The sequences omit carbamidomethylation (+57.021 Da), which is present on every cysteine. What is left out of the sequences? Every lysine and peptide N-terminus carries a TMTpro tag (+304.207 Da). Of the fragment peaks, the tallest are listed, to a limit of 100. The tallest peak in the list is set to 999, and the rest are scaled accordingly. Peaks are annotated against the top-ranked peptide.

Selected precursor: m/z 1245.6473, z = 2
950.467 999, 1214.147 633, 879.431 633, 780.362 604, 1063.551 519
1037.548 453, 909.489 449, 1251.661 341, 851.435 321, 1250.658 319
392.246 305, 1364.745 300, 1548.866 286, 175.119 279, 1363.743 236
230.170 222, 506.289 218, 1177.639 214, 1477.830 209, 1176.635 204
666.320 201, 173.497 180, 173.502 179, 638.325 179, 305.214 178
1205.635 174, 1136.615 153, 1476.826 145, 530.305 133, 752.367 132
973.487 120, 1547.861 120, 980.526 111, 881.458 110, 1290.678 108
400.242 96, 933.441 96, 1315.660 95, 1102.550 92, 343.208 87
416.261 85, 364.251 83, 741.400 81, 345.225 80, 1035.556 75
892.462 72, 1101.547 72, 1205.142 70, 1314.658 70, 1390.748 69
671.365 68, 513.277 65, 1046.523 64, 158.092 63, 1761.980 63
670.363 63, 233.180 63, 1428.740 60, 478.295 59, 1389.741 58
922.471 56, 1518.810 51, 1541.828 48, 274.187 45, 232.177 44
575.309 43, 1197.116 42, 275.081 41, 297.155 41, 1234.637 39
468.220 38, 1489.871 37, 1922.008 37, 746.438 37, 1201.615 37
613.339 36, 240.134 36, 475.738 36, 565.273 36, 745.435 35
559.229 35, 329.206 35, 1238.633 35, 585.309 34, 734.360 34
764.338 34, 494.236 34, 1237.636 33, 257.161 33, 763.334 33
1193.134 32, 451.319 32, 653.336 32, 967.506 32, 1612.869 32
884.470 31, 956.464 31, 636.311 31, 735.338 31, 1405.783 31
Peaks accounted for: 175.119 -> y1, 274.187 -> y2, 345.225 -> y3, 416.261 -> y4, 530.305 -> y5, 734.360 -> y7, 973.487 -> y10, 1101.547 -> y12, 1314.658 -> y14, 392.246 -> b1, 506.289 -> b2, 666.320 -> b3, 780.362 -> b4, 879.431 -> b5, 950.467 -> b6, 1063.551 -> b7, 1176.635 -> b8, 1290.678 -> b9, 1389.741 -> b10, 158.092 -> y1-NH3, 257.161 -> y2-NH3, 513.277 -> y5-NH3, 613.339 -> y6-CH4SO, 670.363 -> y7-CH4SO, 741.400 -> y8-CH4SO, 909.489 -> y10-CH4SO, 956.464 -> y10-NH3, 980.526 -> y11-CH4SO, 1037.548 -> y12-CH4SO, 1136.615 -> y13-CH4SO, 1250.658 -> y14-CH4SO, 1363.743 -> y15-CH4SO, 1476.826 -> y16-CH4SO, 1547.861 -> y17-CH4SO, 763.334 -> b4-NH3, 933.441 -> b6-NH3, 1046.523 -> b7-NH3, 364.251 -> a1, 478.295 -> a2, 638.325 -> a3, 752.367 -> a4, 851.435 -> a5, 922.471 -> a6, 1035.556 -> a7, 240.134 -> APA internal, 275.081 -> NC internal, 297.155 -> GAPA internal, 305.214 -> intact tag, 1102.550 -> y12 isotope, 1177.639 -> b8 isotope, 1251.661 -> y14-CH4SO isotope, 1315.660 -> y14 isotope, 1364.745 -> y15-CH4SO isotope, 1390.748 -> b10 isotope, 1477.830 -> y16-CH4SO isotope
Putative IDs:
1. SNCNVAIINVGAPAAGM[Oxidation]NAAVR (99%)
Modifications: oxidation on M17
Chemical formula: C97[13C]7H177N31[15N]2O33S2
Theoretical neutral mass: 2489.2804 Da
Matched intensity: 74%
Neutral mass: 2489.280 Da

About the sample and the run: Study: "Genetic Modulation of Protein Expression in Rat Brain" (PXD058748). organism=Rattus norvegicus. Sample conditions: material: whole brain. The protease here was trypsin. Spectra from Orbitrap Fusion, fragmentation method HCD.